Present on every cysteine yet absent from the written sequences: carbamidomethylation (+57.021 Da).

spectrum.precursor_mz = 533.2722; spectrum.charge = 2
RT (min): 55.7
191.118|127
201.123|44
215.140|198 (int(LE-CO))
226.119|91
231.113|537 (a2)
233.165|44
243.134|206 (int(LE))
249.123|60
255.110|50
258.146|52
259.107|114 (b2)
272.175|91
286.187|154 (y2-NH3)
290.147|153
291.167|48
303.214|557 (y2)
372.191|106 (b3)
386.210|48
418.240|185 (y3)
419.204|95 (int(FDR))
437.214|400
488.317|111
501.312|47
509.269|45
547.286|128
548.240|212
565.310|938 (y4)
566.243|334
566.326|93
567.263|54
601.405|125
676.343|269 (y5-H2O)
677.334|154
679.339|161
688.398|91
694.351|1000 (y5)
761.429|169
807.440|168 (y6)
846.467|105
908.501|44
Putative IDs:
  [Gln->pyro-Glu]-QFLEFDRK 0.99
Formula: C50H72N12O14
Calculated monoisotopic mass: 1064.5291 Da
Precursor mass error: +0.7 ppm
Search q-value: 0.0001
From protein: DM10 domain-containing protein (LMXM_27_0870, E9AYY9)
Location: 246-253
Observed mass: 1064.530 Da
Order taken from the database: Q1-F2, R7-K8

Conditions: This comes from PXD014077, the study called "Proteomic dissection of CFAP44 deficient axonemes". Species sampled: Leishmania mexicana MHOM/GT/2001/U1103. Promastigotes extracted with 1% octylglucoside, then 1M NaCl; flagellar skeletons purified by sucrose gradient centrifugation; FASP tryptic digestion; LC-MS/MS on Q Exactive; label-free quantitation (SINQ). The sample: strain: MHOM/GT/2001/U1103 Cas9 T7; material: flagellar skeletons (axonemes) of promastigotes; genotype: parental (Cas9 T7); extract: detergent- and salt-insoluble flagellar skeleton fraction. Protease: trypsin. Peptides were fragmented with HCD and the spectra were recorded on Q Exactive.